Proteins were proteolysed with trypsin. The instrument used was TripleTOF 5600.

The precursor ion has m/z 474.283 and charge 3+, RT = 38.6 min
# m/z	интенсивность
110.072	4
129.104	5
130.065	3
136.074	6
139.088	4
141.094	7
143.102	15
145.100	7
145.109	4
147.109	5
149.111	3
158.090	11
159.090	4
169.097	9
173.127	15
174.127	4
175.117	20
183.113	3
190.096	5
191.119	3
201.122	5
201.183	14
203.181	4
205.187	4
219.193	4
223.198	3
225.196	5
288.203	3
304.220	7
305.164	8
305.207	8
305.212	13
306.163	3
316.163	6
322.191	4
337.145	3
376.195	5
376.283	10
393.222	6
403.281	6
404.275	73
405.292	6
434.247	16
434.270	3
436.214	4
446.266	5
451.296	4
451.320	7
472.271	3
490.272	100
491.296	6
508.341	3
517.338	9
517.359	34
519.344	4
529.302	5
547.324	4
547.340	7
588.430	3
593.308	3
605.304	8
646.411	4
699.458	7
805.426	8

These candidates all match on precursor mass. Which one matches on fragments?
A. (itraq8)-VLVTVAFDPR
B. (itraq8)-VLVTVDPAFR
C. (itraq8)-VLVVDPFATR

Candidate B.

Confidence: 99%
Fragment annotation: 158.090 -> y1-NH3+ | 169.097 -> int(PA) | 173.127 -> int(VT-CO) | 175.117 -> y1+ | 201.122 -> int(VT) | 305.164 -> y2-NH3+ | 305.212 -> whole tag | 316.163 -> int(PAF) | 322.191 -> y2+ | 376.195 -> y3-NH3+ | 376.283 -> a1+ | 393.222 -> y3+ | 404.275 -> b1+ | 490.272 -> y4+ | 517.359 -> b2+ | 588.430 -> a3+ | 605.304 -> y5+ | 699.458 -> b4-H2O+ | 805.426 -> y7+